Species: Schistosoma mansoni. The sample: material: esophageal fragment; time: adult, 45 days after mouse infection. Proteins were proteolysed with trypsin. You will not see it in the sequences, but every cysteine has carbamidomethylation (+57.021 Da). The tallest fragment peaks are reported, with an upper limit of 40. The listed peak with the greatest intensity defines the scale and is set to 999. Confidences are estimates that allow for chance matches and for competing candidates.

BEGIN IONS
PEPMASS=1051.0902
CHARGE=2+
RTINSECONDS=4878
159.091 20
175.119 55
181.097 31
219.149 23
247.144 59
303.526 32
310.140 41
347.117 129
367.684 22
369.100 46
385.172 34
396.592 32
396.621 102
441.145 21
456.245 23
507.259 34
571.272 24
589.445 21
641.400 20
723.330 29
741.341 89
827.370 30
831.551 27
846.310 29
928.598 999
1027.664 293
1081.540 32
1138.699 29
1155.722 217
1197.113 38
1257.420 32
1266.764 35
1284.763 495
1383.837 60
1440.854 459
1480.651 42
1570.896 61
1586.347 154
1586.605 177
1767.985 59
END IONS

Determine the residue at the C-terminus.
R, that is, arginine.

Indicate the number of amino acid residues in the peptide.
A total of 19 residues.

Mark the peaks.
y1: 175.12
y7: 831.55
y8: 928.60
y9: 1027.66
y10: 1155.72
y11: 1284.76
y12: 1383.84
y13: 1440.85
y16: 1767.99
b2: 247.14
y10-NH3: 1138.70
y11-H2O: 1266.76
a2: 219.15
internal-PTEG: 385.17
internal-VEQV: 456.25
internal-PLGLFI: 641.40

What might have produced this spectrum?
VFSPTEGVEQVPLGLFIIR
Confidence in the match: 99%

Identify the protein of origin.
U6 snRNA-associated Sm-like protein LSm8 (LSM8, A0A3Q0KTE3), residues 45 to 63.

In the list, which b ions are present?
b2.

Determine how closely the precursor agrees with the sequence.
The error is +1.9 ppm, given a calculated m/z of 1051.0882.